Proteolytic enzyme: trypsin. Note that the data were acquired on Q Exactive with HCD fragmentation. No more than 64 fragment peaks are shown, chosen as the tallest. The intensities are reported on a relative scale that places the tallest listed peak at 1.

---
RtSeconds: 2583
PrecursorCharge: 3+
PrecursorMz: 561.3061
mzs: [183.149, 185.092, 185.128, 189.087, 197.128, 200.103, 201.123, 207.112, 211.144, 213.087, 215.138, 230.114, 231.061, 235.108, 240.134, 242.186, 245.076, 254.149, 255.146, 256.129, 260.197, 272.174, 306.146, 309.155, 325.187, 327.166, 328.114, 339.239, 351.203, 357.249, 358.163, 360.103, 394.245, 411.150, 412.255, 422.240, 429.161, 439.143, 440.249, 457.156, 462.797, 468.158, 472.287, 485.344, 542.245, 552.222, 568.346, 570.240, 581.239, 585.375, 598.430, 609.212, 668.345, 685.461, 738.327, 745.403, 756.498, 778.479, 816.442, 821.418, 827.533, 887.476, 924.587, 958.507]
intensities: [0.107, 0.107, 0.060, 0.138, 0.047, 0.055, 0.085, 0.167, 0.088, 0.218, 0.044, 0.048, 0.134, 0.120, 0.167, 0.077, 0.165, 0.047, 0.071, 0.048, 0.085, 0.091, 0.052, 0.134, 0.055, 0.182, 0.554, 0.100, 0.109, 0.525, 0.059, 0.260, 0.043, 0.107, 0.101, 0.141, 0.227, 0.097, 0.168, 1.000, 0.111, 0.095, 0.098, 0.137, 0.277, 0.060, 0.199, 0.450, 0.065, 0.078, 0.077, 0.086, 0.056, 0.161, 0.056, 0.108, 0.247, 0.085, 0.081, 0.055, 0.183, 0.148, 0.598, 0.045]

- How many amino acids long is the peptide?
  The peptide has 16 residues.

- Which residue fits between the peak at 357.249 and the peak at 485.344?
  The distance between the peaks is 128.095, which fits the residue mass of lysine (K), 128.095.

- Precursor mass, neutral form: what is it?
  1680.896 Da [(m/z − 1.00728) × 3].

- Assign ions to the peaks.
  260.197 = y2 +LK, 357.249 = y3 +P, 485.344 = y4 +K, 598.430 = y5 +L, 685.461 = y6 +S, 756.498 = y7 +A, 827.533 = y8 +A, 924.587 = y9 +P, 462.797 = y9++, 189.087 = b2 +ST, 242.186 = y2-H2O, 339.239 = y3-H2O, 230.114 = internal AAS, 240.134 = internal PAA, 327.166 = internal PAAS, 328.114 = internal PDD, 358.163 = internal DEI, 360.103 = internal DDE, 429.161 = internal TPDD, 440.249 = internal PAASL, 457.156 = internal PDDE, 568.346 = internal PAASLK, 570.240 = internal PDDEI

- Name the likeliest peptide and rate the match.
  STPDDEIPAASLKPLK, 99%